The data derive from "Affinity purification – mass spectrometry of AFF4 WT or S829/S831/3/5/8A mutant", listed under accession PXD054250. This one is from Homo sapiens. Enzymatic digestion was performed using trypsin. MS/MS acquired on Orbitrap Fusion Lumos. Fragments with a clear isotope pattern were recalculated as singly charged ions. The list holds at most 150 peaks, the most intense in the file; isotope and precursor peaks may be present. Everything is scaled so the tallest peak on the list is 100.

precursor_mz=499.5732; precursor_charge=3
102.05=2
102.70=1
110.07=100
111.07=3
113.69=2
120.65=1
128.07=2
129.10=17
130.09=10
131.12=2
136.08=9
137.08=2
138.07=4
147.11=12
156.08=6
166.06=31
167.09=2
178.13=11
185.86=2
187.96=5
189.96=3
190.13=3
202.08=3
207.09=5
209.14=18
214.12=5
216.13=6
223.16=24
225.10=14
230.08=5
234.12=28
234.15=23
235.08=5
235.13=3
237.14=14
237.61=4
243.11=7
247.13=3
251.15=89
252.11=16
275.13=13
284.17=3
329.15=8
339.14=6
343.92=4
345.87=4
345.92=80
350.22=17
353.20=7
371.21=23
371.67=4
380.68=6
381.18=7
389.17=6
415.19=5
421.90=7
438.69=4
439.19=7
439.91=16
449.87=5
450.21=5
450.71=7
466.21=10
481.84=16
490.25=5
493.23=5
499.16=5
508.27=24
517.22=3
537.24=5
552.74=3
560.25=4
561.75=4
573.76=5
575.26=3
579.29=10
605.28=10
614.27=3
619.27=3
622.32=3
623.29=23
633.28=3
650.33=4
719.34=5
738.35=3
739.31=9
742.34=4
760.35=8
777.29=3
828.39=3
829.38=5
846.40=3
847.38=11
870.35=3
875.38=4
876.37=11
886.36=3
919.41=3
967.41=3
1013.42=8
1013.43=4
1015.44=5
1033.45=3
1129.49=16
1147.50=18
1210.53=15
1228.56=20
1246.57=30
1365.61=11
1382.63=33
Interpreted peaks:
147.11	y(1)+ +K
234.15	y(2)+ +S
371.21	y(3)+ +H
508.27	y(4)+ +H
623.29	y(5)+ +N(deam)
760.35	y(6)+ +H
380.68	y(6)++
847.38	y(7)+ +S
1033.45	y(9)+ +DA
517.22	y(9)++
1147.50	y(10)+ +N
1246.57	y(11)+ +V
251.15	b(2)+ +LH
350.22	b(3)+ +V
579.29	b(5)+ +ND
650.33	b(6)+ +A
129.10	y(1)-H2O+
130.09	y(1)-NH3+
216.13	y(2)-H2O+
353.20	y(3)-H2O+
490.25	y(4)-H2O+
605.28	y(5)-H2O+
742.34	y(6)-H2O+
371.67	y(6)-H2O++
829.38	y(7)-H2O+
415.19	y(7)-H2O++
450.71	y(8)-H2O++
1015.44	y(9)-H2O+
1129.49	y(10)-H2O+
1228.56	y(11)-H2O+
1365.61	y(12)-H2O+
719.34	b(7)-H2O+
223.16	a(2)+
202.08	ND-CO internal
207.09	SH-H2O internal
209.14	HV-CO internal
214.12	VN internal
225.10	SH internal
230.08	ND internal
237.14	HV internal
247.13	HH-CO internal
275.13	HH internal
329.15	VND internal
466.21	HVND internal
110.07	H immonium
111.07	H immonium M+1
Best candidate: LHVNDASHN(deam)HHSK, probability 99%
Modified residues: deamidation on N9
Molecular formula: C62H93N23O21
Calculated mass: 1495.6916 Da
Intensity explained: 58%
Cleavages seen: 11 of 12
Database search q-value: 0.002
Protein: Cyclin-T2 (CCNT2, O60583)
Position in protein: 621-633
Neutral mass: 1495.698 Da
Residues whose order the peaks leave open: L1-H2